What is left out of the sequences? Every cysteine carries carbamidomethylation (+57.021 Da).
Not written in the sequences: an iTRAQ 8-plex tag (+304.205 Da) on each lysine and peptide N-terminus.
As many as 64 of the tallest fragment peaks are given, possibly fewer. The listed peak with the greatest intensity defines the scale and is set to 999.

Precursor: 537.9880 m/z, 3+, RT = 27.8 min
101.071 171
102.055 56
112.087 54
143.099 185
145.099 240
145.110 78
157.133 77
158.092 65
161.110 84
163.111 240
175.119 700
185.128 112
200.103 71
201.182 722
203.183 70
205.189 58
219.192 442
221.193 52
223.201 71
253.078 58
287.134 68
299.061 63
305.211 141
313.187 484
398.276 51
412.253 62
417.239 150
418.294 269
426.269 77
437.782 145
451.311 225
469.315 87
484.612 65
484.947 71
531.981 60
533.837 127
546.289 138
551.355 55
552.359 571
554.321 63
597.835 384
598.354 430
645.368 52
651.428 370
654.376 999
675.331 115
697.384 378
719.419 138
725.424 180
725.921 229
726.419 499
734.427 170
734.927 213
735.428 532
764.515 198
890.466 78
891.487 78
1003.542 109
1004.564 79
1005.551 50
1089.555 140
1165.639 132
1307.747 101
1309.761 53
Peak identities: {"y1 +R": 175.119, "y3 +IE": 417.239, "y4 +E": 546.289, "y5 +E": 675.331, "y6^2+ +K": 554.321, "y7^2+ +S": 597.835, "b1 +L": 418.294, "b3^2+ +SK": 469.315, "b4^2+ +E": 533.837, "b5^2+ +E": 598.354, "b7^2+ +IE": 719.419, "y1-17": 158.092, "y2-17": 287.134, "precursor-18^3+": 531.981, "immonium E": 102.055, "immonium R-17": 112.087, "cleaved tag": 305.211}
Peptide: LSKEEIER (high)
Modifications: only the fixed ones | Formula: C56[13C]14H122N18[15N]2O22 | Theoretical neutral mass: 1610.9453 Da | Error: -1.9 ppm | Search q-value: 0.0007

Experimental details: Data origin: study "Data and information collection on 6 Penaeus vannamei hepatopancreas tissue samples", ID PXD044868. Source species: Penaeus vannamei. Conditions of this sample: material: hepatopancreas; treatment: white spot syndrome virus infection; time: 12 h post infection. The digest was prepared with trypsin. Recorded on Q Exactive HF.